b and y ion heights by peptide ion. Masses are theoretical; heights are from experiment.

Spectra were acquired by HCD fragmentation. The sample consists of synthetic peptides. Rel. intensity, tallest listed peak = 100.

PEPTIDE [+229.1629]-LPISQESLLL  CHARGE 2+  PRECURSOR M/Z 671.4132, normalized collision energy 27
132.1019 4 y1
245.1860 82 y2
343.2543 27 b1
358.2700 6 y3
553.3911 65 b3
640.4232 29 b4
768.4817 29 b5
897.5243 22 b6
984.5563 73 b7
1097.6404 100 b8

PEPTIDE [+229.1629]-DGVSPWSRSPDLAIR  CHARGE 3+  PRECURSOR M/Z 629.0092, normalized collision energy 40
175.1190 100 y1
288.2030 14 y2
342.7056 4 y6 2+
345.1971 20 b1
402.2186 17 b2
464.2722 2 y8 2+
472.3242 82 y4
501.2870 36 b3
507.7882 3 y9 2+
557.7958 12 b8 2+
588.3190 71 b4
601.3118 5 b9 2+
649.3542 6 y11 2+
684.4039 23 y6
692.8702 5 y12 2+
707.3516 97 b11 2+
742.4044 5 y13 2+
763.8937 25 b12 2+
770.9152 25 y14 2+
771.4359 43 y7
799.4122 19 b13 2+
855.9543 6 b14 2+
871.4511 7 b6
958.4832 5 b7

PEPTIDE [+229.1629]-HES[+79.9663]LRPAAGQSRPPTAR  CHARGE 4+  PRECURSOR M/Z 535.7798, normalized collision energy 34
175.1190 18 y1
246.1561 1 y2
271.1583 11 y5 2+
347.2037 1 y3
367.2291 6 b1
392.7249 1 y7 2+
403.5547 10 y12 3+
444.2565 5 y4
455.5884 9 y13 3+
466.7313 14 b5 2+
485.2649 4 y9 2+
493.2831 87 y14 3+
496.2717 11 b2
520.7834 14 y10 2+
533.9366 3 b12 3+
541.3093 39 y5
548.9492 1 y15 3+
556.3020 5 y11 2+
586.2947 1 b8 2+
604.8284 100 y12 2+
614.8055 1 b9 2+
632.3210 2 b15 3+
656.0001 1 b16 3+
678.8348 1 b10 2+

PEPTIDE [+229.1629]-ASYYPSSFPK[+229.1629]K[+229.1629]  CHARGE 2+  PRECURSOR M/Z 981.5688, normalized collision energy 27
301.2073 23 b1
376.2757 12 y1
388.2393 15 b2
551.3027 44 b3
624.8895 28 y7 2+
706.4211 12 y8 2+
714.3660 100 b4
787.9528 7 y9 2+
793.9346 13 b10 2+
830.5864 43 y3
898.4508 7 b6
977.6548 13 y4
985.4828 11 b7
1064.6869 6 y5
1132.5513 19 b8
1151.7189 6 y6
1248.7716 78 y7
1411.8350 14 y8
1574.8983 4 y9
1661.9303 7 y10

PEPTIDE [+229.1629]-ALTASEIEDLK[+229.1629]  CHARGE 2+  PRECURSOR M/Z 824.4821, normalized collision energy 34
301.2073 45 b1
376.2757 37 y1
414.2914 41 b2
489.3598 100 y2
515.3391 31 b3
586.3762 26 b4
604.3867 21 y3
673.4082 12 b5
733.4293 18 y4
802.4508 40 b6
846.5134 18 y5
915.5349 15 b7
975.5560 8 y6
1044.5775 14 b8
1062.5880 20 y7
1133.6251 17 y8
1159.6044 52 b9
1234.6729 22 y9
1272.6885 8 b10
1347.7568 13 y10

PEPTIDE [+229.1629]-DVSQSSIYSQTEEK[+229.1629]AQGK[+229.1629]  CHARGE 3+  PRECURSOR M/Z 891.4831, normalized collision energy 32
345.1971 100 b1
376.2757 24 y1
433.2972 75 y2
444.2656 76 b2
495.3290 83 y5 2+
531.2976 35 b3
559.8503 87 y6 2+
561.3558 63 y3
624.3716 20 y7 2+
632.3929 78 y4
659.3562 42 b4
674.8954 49 y8 2+
738.9247 27 y9 2+
746.3882 38 b5
782.4408 66 y10 2+
833.4202 47 b6
863.9724 96 y11 2+
920.5145 31 y12 2+
946.5043 67 b7
964.0305 39 y13 2+
989.6508 19 y5
1007.5465 81 y14 2+
1021.0281 68 b14 2+
1056.5466 27 b15 2+
1071.5758 22 y15 2+
1109.5676 29 b8
1115.0918 73 y16 2+
1118.6934 15 y6
1120.5759 33 b16 2+
1164.6260 45 y17 2+
1196.5996 19 b9
1247.7360 17 y7
1348.7837 16 y8

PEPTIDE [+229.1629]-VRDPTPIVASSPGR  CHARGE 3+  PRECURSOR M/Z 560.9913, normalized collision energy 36
175.1190 19 y1
243.1735 7 b2 2+
300.6870 100 b3 2+
329.1932 12 y3
329.2386 2 b1
349.2133 3 b4 2+
399.7372 21 b5 2+
416.2252 9 y4
442.2534 8 y9 2+
448.2636 10 b6 2+
485.3397 2 b2
503.2572 31 y5
504.8056 39 b7 2+
554.3398 31 b8 2+
574.2944 65 y6
589.8584 21 b9 2+
600.3667 10 b3
633.3744 13 b10 2+
673.3628 70 y7
676.8904 10 b11 2+
753.9275 8 b13 2+
786.4468 16 y8
798.4671 9 b5
883.4996 43 y9
984.5472 2 y10
1008.6039 10 b7
1081.6000 41 y11
1107.6724 1 b8
1196.6270 2 y12

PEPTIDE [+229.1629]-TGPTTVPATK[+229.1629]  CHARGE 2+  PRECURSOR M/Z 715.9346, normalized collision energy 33
331.2179 24 b1
376.2757 17 y1
388.2393 16 b2
477.3234 9 y2
548.3605 2 y3
586.3398 6 b4
645.4133 100 y4
687.3875 25 b5
744.4817 12 y5
786.4559 43 b6
845.5294 6 y6
946.5771 1 y7
954.5458 4 b8
1043.6299 7 y8
1055.5934 3 b9
1100.6512 14 y9

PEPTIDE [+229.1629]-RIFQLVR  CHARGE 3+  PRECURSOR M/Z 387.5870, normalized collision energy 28
175.1190 100 y1
193.6393 29 b1 2+
194.1394 8 y3 2+
250.1813 6 b2 2+
258.1686 3 y4 2+
274.1874 36 y2
323.7155 12 b3 2+
331.7029 3 y5 2+
386.2713 3 b1
444.2869 93 b5 2+
493.8211 61 b6 2+
515.3300 38 y4
662.3984 12 y5
774.4824 3 b4
775.4825 7 y6
887.5665 6 b5

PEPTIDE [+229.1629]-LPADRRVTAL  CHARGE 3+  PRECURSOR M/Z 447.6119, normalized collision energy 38
132.1019 39 y1
203.1390 15 y2
280.1818 1 y5 2+
343.2543 100 b1
358.2323 85 y6 2+
391.7397 6 b5 2+
415.7458 2 y7 2+
451.2643 1 y8 2+
469.7903 4 b6 2+
499.7907 33 y9 2+
559.3562 4 y5
569.8483 3 b8 2+
605.3669 2 b9 2+
626.3711 44 b4
715.4573 2 y6

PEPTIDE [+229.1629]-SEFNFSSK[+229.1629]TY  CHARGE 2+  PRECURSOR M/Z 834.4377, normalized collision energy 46
182.0812 3 y1
317.2022 53 b1
446.2448 100 b2
593.3132 45 b3
640.3867 7 y3
707.3562 71 b4
727.4188 10 y4
814.4508 11 y5
854.4246 20 b5
941.4566 11 b6
1028.4886 5 b7
1075.5621 4 y7

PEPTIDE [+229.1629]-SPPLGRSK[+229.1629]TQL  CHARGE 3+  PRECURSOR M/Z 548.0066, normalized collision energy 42
132.1019 3 y1
260.1605 2 y2
317.2022 100 b1
414.2550 15 b2
419.2608 8 b6 2+
481.3032 3 y6 2+
509.8140 5 y7 2+
511.3078 3 b3
566.3560 2 y8 2+
614.8824 17 y9 2+
624.3918 14 b4
663.4088 67 y10 2+
681.4133 8 b5
718.4661 5 y4
805.4981 9 y5
924.5464 2 b7
1228.7574 5 y9

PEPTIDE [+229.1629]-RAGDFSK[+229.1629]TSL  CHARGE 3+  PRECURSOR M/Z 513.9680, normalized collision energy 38
132.1019 6 y1
193.6393 3 b1 2+
219.1339 9 y2
257.6686 1 b3 2+
315.1821 100 b4 2+
320.1816 1 y3
386.2713 2 b1
388.7163 3 b5 2+
456.2736 2 y6 2+
610.8612 5 b7 2+
629.3568 8 b4
661.3851 3 b8 2+
677.4395 5 y4
704.9011 1 b9 2+
764.4716 7 y5
776.4252 1 b5
863.4573 2 b6
911.5400 17 y6